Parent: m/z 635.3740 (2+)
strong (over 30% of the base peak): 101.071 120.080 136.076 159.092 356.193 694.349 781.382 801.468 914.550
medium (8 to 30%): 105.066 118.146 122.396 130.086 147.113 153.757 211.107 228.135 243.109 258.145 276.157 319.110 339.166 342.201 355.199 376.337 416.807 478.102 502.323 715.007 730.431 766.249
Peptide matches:
1. LNQLADILIEK (almost certain, 99%)
Modifications: none
Calculated monoisotopic mass: 1268.7340 Da
Bonds covered: 7 of 10
Residues the ladder does not order: L1-N2, D6-I7
Labelled peaks:
147.113,y1 +K
276.157,y2 +E
502.323,y4 +LI
730.431,y6 +DI
801.468,y7 +A
914.550,y8 +L
228.135,b2 +LN
356.193,b3 +Q
130.086,y1-NH3
258.145,y2-H2O
211.107,b2-NH3
339.166,b3-NH3
243.109,internal NQ
342.201,internal DIL
101.071,imm. Q

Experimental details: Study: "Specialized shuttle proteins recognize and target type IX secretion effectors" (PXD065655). Sample species: Flavobacterium johnsoniae. Enzyme used for proteolysis: trypsin. These spectra were measured on Q Exactive Plus. Fragments with a clear isotope pattern were recalculated as singly charged ions.